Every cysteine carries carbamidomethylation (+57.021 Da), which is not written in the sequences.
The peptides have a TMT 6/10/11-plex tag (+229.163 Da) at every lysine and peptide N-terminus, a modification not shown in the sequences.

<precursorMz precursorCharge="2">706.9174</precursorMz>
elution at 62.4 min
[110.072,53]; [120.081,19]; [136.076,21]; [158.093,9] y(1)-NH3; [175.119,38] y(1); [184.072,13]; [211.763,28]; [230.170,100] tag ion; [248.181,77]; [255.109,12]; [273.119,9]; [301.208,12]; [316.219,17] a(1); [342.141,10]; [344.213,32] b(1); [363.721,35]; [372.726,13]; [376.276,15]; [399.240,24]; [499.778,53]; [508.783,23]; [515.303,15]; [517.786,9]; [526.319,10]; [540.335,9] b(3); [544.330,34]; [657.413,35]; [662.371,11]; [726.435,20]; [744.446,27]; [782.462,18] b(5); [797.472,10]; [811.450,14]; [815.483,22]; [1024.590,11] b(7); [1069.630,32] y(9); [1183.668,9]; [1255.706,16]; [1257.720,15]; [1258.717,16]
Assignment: NPVLEIEITR
Estimated confidence: 0.99
Could also be: none
PTMs: only the fixed ones
Monoisotopic mass: 1411.8238 Da
Precursor mass error: -2.5 ppm
Share of listed intensity explained: 28%
Protein: AB hydrolase-1 domain-containing protein (Synpcc7942_0582, Q31QQ5)
Position in protein: 292-301
Precursor neutral mass: 1411.820 Da
Residues the ladder does not order: P2-V3, L4-E5, I6-E7, I8-T9

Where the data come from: Species sampled: Synechococcus elongatus PCC 7942 = FACHB-805. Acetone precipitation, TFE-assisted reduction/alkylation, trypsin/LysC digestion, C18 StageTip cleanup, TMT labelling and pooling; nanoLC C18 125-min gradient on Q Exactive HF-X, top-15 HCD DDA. Sample details: strain: PCC 7942; method: TMT labelling, nanoLC-MS/MS Q Exactive HF-X, HCD DDA; mixed conditions: uninduced, 2 h induced, 4 h induced degron system (3 replicates each). The peptides come from proteins digested with trypsin.